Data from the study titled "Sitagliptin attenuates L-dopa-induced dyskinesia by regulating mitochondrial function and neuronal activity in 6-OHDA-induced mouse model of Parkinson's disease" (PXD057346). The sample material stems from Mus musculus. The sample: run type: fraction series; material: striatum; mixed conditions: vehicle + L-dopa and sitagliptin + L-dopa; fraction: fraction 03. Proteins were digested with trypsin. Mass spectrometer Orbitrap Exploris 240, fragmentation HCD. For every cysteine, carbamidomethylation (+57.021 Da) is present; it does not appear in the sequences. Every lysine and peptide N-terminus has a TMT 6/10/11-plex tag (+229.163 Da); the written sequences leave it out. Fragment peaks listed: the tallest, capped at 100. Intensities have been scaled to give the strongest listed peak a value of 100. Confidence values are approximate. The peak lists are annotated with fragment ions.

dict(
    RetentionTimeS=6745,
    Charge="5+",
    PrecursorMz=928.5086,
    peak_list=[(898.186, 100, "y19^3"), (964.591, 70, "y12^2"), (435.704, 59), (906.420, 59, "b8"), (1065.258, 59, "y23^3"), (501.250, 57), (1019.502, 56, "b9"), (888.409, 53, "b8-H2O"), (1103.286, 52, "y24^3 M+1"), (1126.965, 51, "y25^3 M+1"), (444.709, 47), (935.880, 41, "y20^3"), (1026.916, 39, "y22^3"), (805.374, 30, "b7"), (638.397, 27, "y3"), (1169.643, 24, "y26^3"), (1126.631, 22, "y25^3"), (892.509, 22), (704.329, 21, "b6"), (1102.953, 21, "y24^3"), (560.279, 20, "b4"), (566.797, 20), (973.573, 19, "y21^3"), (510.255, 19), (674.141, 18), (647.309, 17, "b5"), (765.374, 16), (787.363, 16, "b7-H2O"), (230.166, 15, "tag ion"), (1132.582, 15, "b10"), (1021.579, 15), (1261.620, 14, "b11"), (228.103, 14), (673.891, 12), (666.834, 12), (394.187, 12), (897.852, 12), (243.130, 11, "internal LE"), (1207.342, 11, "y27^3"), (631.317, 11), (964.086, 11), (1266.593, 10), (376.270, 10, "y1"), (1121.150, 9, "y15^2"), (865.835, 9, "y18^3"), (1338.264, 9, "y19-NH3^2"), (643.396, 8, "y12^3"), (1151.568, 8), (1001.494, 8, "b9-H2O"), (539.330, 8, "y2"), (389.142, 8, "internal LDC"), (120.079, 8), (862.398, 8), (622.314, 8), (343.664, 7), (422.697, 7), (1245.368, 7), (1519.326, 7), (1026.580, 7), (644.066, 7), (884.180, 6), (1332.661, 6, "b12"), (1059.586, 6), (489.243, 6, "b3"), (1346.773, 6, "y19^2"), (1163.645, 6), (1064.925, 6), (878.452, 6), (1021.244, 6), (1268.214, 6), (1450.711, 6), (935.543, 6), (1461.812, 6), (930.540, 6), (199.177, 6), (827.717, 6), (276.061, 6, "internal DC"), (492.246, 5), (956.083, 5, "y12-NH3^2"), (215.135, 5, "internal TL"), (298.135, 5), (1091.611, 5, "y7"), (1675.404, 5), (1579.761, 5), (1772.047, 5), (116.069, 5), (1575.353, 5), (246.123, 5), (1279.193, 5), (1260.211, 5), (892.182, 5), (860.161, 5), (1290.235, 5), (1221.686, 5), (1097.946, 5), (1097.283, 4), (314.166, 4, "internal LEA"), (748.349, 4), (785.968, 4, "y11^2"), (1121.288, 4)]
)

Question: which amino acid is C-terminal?
The residue is lysine (K).

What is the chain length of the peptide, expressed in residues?
It has 36 residues.

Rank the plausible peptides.
DGSASGTTLLEALDCILPPTRPTDKPLRLPLQDVYK
Conf.: 0.99

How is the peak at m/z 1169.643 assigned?
m/z 1169.643 = y26^3; the last 26 residues (EALDCILPPTRPTDKPLRLPLQDVYK), charge 3+.

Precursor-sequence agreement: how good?
The calculated m/z comes out at 928.5215, for an error of -13.9 ppm.

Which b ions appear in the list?
b3, b4, b5, b6, b7, b8, b9, b10, b11 and b12.